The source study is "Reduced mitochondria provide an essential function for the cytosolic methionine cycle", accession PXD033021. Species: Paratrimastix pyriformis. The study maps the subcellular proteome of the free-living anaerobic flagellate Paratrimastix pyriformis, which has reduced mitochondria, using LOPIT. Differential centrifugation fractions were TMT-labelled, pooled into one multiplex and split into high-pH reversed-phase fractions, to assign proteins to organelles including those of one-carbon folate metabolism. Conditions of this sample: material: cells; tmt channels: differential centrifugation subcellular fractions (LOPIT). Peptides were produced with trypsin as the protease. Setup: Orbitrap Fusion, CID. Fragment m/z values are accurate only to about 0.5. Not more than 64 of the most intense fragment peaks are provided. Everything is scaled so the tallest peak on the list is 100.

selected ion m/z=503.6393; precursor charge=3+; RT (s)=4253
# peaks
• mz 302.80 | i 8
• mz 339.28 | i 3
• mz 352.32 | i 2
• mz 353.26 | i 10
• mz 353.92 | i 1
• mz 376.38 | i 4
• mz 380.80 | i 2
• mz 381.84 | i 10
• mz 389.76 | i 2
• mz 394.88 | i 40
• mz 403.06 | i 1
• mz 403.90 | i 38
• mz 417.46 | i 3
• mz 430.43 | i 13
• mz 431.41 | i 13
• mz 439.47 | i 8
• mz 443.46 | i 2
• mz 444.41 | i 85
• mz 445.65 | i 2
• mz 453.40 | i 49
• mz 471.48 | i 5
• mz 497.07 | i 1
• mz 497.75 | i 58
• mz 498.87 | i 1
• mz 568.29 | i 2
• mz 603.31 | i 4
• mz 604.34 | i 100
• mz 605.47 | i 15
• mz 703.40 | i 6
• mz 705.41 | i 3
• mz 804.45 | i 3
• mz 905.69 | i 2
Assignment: (tmt)-LGAPHTVPMK(tmt)
Confidence: 99%
Other candidates: -
Formula: C63[13C]8H119N15[15N]2O16S
Monoisotopic mass: 1507.8951 Da
Precursor error: +0.7 ppm
Bonds covered: 5 of 9
Interpreted peaks: 376.38 y1, 604.34 y3, 302.80 y3^2+, 703.40 y4, 804.45 y5, 568.29 b4, 705.41 b5, 353.26 b5^2+, 403.90 b6^2+, 453.40 b7^2+, 394.88 b6-H2O^2+, 444.41 b7-H2O^2+, 497.75 precursor-H2O^3+, 605.47 y3 13C